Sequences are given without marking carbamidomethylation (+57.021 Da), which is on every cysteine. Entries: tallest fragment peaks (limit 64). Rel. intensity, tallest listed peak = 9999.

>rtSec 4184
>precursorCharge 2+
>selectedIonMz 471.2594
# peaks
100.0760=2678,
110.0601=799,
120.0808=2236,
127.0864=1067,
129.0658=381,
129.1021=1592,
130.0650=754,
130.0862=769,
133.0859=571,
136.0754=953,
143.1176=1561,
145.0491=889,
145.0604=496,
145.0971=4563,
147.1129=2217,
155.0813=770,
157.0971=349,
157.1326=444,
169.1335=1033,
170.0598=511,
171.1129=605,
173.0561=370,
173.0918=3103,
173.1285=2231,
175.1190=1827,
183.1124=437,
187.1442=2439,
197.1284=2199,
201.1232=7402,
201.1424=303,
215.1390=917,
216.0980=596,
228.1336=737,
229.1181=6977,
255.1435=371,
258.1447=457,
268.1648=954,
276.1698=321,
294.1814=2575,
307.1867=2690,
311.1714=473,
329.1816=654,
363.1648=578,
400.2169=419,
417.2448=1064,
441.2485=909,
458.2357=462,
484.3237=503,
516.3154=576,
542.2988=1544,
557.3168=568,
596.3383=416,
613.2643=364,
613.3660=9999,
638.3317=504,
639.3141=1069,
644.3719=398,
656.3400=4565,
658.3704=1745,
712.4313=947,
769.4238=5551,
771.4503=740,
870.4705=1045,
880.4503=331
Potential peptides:
1. ATLNTFFK (very high, 99%)
Modifications: none | Chemical formula: C45H68N10O12 | Share of listed intensity explained: 37% | Bond coverage: 7 of 7 | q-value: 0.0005 | Source protein: Uncharacterized protein (Mp_3g21360, A0AAF6B377) | Residues: 80-87 | Organism: Marchantia polymorpha | Observed mass: 940.504 Da | Residues the ladder does not order: none
Marked peaks: 120.0808 immonium F | 129.1021 y1-H2O | 130.0862 y1-NH3 | 145.0971 a2 | 147.1129 y1 | 155.0813 b2-H2O | 173.0918 b2 | 268.1648 b3-H2O | 276.1698 y2-H2O | 294.1814 y2 | 311.1714 internal TLN-H2O | 329.1816 internal TLN | 363.1648 internal NTF | 400.2169 b4 | 441.2485 y3 | 542.2988 y4 | 638.3317 y5-H2O | 639.3141 y5-NH3 | 656.3400 y5 | 769.4238 y6 | 870.4705 y7

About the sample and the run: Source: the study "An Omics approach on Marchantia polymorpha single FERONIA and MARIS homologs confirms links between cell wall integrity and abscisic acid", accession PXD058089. The biological material was derived from Marchantia polymorpha. Proteolysis: trypsin. Tandem mass spectra were obtained on Q Exactive Plus by means of HCD fragmentation.